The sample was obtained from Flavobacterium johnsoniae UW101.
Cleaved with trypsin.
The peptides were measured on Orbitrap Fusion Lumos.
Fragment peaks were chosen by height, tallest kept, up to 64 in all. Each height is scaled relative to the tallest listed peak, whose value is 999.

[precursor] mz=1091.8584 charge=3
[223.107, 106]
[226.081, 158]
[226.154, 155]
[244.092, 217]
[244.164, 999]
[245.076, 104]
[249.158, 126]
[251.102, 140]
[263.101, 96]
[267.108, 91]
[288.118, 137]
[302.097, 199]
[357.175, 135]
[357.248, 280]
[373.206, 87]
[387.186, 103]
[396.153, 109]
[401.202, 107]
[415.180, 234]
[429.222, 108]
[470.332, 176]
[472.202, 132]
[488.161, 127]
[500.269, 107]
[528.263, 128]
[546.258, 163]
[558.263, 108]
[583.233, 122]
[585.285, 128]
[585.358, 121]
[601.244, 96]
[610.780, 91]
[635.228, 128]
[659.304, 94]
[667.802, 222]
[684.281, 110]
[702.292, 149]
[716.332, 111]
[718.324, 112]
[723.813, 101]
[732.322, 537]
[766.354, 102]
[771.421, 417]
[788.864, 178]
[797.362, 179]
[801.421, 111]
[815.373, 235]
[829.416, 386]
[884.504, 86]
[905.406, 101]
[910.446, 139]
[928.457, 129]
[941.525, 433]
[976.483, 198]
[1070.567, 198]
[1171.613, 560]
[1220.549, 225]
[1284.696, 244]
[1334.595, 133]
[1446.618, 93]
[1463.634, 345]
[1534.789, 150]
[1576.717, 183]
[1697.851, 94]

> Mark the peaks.
244.164 -> y2, 357.248 -> y3, 470.332 -> y4, 585.358 -> y5, 771.421 -> y7, 884.504 -> y8, 941.525 -> y9, 1070.567 -> y10, 1171.613 -> y11, 1284.696 -> y12, 1534.789 -> y14, 1697.851 -> y15, 429.222 -> b3, 558.263 -> b4, 716.332 -> b6, 829.416 -> b7, 976.483 -> b8, 546.258 -> b9++, 1220.549 -> b10, 610.780 -> b10++, 1334.595 -> b11, 667.802 -> b11++, 1463.634 -> b12, 732.322 -> b12++, 1576.717 -> b13, 788.864 -> b13++, 226.154 -> y2-H2O, 1446.618 -> b12-NH3, 723.813 -> b12-NH3++, 801.421 -> a7, 223.107 -> internal YS-CO, 226.081 -> internal EN-H2O, 244.092 -> internal EN, 245.076 -> internal DE, 251.102 -> internal YS, 263.101 -> internal FD, 267.108 -> internal HE, 288.118 -> internal ETG, 302.097 -> internal GED, 357.175 -> internal NEI, 401.202 -> internal ETGI, 415.180 -> internal IGED, 488.161 -> internal DENE

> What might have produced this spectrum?
KYHETGIFDENEIYSYITEGIGEDILPK (prob. 99%)